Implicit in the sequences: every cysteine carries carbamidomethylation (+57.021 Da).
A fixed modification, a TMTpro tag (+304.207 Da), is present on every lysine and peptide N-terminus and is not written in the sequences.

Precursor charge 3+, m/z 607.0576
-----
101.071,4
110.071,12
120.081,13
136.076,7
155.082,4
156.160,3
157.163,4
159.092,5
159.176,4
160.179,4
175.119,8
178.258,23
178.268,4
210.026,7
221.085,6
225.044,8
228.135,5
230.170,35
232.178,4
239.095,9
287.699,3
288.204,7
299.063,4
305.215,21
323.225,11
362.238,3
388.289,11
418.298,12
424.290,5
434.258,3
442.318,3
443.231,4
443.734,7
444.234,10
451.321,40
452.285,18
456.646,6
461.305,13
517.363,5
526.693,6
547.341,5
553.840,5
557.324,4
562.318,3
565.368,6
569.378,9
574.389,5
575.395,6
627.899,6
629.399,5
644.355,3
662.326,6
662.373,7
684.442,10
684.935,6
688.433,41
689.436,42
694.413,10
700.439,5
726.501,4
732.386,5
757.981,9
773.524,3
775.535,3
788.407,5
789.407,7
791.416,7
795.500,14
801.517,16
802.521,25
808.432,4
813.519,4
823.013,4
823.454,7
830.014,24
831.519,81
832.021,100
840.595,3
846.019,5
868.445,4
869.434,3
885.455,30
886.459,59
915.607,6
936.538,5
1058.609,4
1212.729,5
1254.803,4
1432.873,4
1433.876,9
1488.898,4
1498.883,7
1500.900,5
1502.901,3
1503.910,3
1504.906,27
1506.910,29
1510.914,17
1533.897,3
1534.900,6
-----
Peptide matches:
  FIEELKK, leaning
  FLEELKK, doubtful
Observed mass: 1818.151 Da
Peaks accounted for (top candidate): 451.321 = y1, 305.215 = tag ion, 452.285 = b1, 120.081 = immonium F, 694.413 = b3, 684.442 = y6++, 823.454 = b4, 565.368 = b2, 627.899 = y5++, 936.538 = b5, 424.290 = a1, 1254.803 = y5, 442.318 = y2++

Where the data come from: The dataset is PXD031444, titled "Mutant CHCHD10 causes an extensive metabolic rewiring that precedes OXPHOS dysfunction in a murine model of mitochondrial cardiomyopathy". Species: Mus musculus. Recorded for this sample: material: heart. Enzymatic digestion was performed using trypsin. Run on Orbitrap Fusion Lumos, fragmented with HCD.